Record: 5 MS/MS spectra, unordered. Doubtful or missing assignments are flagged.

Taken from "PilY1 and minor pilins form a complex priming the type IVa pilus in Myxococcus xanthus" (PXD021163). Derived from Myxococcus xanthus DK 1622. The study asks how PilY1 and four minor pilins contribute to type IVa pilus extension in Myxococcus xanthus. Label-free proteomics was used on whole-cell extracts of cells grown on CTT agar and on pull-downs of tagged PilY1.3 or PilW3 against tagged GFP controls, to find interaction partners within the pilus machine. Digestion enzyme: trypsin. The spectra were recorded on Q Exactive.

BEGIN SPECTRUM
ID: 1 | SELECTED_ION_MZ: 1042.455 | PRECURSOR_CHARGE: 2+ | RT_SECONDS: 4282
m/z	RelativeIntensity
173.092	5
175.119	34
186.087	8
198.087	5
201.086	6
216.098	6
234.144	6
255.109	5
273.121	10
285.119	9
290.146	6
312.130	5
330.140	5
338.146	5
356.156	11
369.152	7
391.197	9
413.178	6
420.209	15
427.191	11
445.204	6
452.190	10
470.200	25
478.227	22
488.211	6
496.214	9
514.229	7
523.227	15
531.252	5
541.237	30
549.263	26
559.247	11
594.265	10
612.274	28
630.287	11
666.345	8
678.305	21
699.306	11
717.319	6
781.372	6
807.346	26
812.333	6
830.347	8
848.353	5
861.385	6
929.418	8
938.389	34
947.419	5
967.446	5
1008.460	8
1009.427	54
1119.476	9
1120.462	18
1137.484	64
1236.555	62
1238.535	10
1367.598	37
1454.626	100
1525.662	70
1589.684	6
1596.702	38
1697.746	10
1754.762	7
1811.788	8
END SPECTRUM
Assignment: GGASGGTAASMVQAMEEASTDR
Reliability: very strong
Annotated peaks: 175.119 is y1 | 290.146 is y2 | 391.197 is y3 | 478.227 is y4 | 549.263 is y5 | 678.305 is y6 | 807.346 is y7 | 938.389 is y8 | 1009.427 is y9 | 1137.484 is y10 | 1236.555 is y11 | 1367.598 is y12 | 1454.626 is y13 | 1525.662 is y14 | 1596.702 is y15 | 1697.746 is y16 | 1754.762 is y17 | 1811.788 is y18 | 186.087 is b3 | 273.121 is b4 | 330.140 is b5 | 488.211 is b7 | 559.247 is b8 | 630.287 is b9 | 717.319 is b10 | 848.353 is b11 | 947.419 is b12 | 531.252 is y5-H2O | 1119.476 is y10-H2O | 1120.462 is y10-NH3 | 255.109 is b4-H2O | 312.130 is b5-H2O | 369.152 is b6-H2O | 470.200 is b7-H2O | 541.237 is b8-H2O | 612.274 is b9-H2O | 699.306 is b10-H2O | 830.347 is b11-H2O | 929.418 is b12-H2O | 173.092 is int. TA | 198.087 is int. GAS-H2O | 216.098 is int. GAS
Likely also present: AETTSKDQFPTSTAAGNYDTAWDFVGESK [z=3] - 201.086 is b2 | 234.144 is y2 | 420.209 is y4 | 666.345 is y6 | 781.372 is y7 | 967.446 is y8 | 1008.460 is b9

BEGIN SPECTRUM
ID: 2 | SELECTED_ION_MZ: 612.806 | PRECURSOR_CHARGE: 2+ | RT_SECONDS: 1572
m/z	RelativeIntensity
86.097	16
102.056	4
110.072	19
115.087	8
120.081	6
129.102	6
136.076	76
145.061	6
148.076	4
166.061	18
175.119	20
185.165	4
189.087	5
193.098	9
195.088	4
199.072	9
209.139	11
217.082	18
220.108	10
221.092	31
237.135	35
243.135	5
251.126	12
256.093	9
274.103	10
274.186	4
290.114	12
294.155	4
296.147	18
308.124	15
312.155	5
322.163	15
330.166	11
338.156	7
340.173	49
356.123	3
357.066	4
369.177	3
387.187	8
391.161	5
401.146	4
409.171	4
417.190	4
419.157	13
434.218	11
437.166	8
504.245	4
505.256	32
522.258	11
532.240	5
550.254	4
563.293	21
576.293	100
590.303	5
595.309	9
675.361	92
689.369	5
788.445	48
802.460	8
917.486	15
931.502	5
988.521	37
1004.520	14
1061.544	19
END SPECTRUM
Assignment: YGSELVAAC[Carbamidomethyl]VR
Reliability: very strong
Annotated peaks: 175.119 is y1 | 274.186 is y2 | 434.218 is y3 | 505.256 is y4 | 576.293 is y5 | 675.361 is y6 | 788.445 is y7 | 917.486 is y8 | 1004.520 is y9 | 1061.544 is y10 | 221.092 is b2 | 308.124 is b3 | 437.166 is b4 | 550.254 is b5 | 417.190 is y3-NH3 | 290.114 is b3-H2O | 419.157 is b4-H2O | 532.240 is b5-H2O | 193.098 is a2 | 409.171 is a4 | 522.258 is a5 | 145.061 is int. GS | 189.087 is int. SE-CO | 199.072 is int. SE-H2O | 217.082 is int. SE | 243.135 is int. EL | 256.093 is int. GSE-H2O | 274.103 is int. GSE | 312.155 is int. SEL-H2O | 330.166 is int. SEL | 387.187 is int. GSEL | 86.097 is Imm-L/I | 102.056 is Imm-E | 136.076 is Imm-Y

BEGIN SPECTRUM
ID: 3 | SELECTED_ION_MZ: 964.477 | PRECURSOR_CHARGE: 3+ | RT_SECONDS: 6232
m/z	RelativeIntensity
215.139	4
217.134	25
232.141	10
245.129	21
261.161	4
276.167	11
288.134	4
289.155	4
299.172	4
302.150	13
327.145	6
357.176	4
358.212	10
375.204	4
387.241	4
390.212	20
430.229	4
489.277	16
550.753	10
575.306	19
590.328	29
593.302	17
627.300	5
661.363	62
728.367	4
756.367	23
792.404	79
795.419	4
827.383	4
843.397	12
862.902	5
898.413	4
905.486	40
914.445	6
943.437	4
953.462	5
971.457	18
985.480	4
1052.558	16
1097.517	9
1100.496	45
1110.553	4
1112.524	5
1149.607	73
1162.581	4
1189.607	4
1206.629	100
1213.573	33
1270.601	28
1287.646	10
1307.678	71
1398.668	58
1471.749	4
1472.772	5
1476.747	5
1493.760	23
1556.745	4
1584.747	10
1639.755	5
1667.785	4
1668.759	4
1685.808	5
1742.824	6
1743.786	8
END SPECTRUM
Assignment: DALGVHYSQELGQWTGPFLMATVNTR
Reliability: very strong
Annotated peaks: 276.167 is y2 | 390.212 is y3 | 489.277 is y4 | 590.328 is y5 | 661.363 is y6 | 792.404 is y7 | 905.486 is y8 | 1052.558 is y9 | 1149.607 is y10 | 575.306 is y10++ | 1206.629 is y11 | 1307.678 is y12 | 1493.760 is y13 | 357.176 is b4 | 593.302 is b6 | 756.367 is b7 | 843.397 is b8 | 971.457 is b9 | 1100.496 is b10 | 550.753 is b10++ | 1213.573 is b11 | 1270.601 is b12 | 1398.668 is b13 | 1584.747 is b14 | 1685.808 is b15 | 1742.824 is b16 | 1189.607 is y11-NH3 | 1476.747 is y13-NH3 | 1287.646 is y23-H2O++ | 627.300 is b12-NH3++ | 1667.785 is b15-H2O | 1668.759 is b15-NH3 | 862.902 is b16-H2O++ | 728.367 is a7 | 1556.745 is a14 | 217.134 is int. PF-CO | 245.129 is int. PF | 261.161 is int. FL | 288.134 is int. WT | 299.172 is int. LGQ | 302.150 is int. GPF | 358.212 is int. PFL

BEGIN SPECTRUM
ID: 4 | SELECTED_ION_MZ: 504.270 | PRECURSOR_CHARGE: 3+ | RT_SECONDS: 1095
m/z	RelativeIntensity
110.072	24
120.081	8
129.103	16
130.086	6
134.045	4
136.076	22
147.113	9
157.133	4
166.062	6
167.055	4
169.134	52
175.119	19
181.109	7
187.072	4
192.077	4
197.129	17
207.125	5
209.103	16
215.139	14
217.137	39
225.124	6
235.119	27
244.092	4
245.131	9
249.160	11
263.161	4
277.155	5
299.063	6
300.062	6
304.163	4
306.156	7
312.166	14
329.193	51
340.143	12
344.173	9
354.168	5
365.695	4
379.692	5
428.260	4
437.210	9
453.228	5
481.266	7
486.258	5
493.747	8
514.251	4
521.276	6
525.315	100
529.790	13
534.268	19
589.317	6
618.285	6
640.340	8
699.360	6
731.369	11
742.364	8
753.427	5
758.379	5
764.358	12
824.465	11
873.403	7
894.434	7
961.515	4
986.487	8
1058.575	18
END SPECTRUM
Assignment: IMAHPHALDPVPGR
Reliability: weak
Also possible: LMAHPHALDPVPGR, weak
Leucine and isoleucine cannot be told apart here.
Annotated peaks under the best match: 175.119 is y1 | 329.193 is y3 | 428.260 is y4 | 525.315 is y5 | 263.161 is y5++ | 640.340 is y6 | 753.427 is y7 | 824.465 is y8 | 961.515 is y9 | 481.266 is y9++ | 1058.575 is y10 | 529.790 is y10++ | 699.360 is y13++ | 245.131 is b2 | 453.228 is b4 | 344.173 is b6++ | 758.379 is b7 | 379.692 is b7++ | 986.487 is b9 | 493.747 is b9++ | 312.166 is y3-NH3 | 521.276 is y10-NH3++ | 589.317 is y11-H2O++ | 217.137 is a2 | 169.134 is int. PV-CO | 181.109 is int. AH-CO | 197.129 is int. PV | 207.125 is int. HP-CO | 209.103 is int. AH | 235.119 is int. HP | 306.156 is int. AHP | 340.143 is int. MAH | 534.268 is int. PHALD | 110.072 is Imm-H

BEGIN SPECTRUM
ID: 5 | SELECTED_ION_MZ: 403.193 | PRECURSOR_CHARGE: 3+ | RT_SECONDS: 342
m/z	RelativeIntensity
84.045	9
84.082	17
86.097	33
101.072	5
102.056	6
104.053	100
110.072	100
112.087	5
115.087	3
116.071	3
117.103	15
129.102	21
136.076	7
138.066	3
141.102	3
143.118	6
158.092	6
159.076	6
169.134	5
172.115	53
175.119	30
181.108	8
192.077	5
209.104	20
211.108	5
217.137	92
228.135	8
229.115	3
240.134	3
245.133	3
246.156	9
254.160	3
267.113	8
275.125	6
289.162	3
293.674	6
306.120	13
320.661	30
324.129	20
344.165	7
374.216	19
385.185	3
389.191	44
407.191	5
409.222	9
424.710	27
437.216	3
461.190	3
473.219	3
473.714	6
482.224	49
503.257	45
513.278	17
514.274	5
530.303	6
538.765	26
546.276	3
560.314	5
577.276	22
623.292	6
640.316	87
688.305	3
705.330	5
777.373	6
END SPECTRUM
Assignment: MIDAHHEQAR
Reliability: very strong
Annotated peaks: 175.119 is y1 | 246.156 is y2 | 374.216 is y3 | 503.257 is y4 | 640.316 is y5 | 320.661 is y5++ | 777.373 is y6 | 389.191 is y6++ | 424.710 is y7++ | 482.224 is y8++ | 538.765 is y9++ | 245.133 is b2 | 158.092 is y1-NH3 | 623.292 is y5-NH3 | 473.219 is y8-H2O++ | 473.714 is y8-NH3++ | 217.137 is a2 | 181.108 is int. AH-CO | 209.104 is int. AH | 275.125 is int. HH | 324.129 is int. DAH | 437.216 is int. IDAH | 461.190 is int. DAHH | 84.045 is Imm-E-H2O | 86.097 is Imm-L/I | 101.072 is Imm-Q | 102.056 is Imm-E | 104.053 is Imm-M | 110.072 is Imm-H | 112.087 is Imm-R-NH3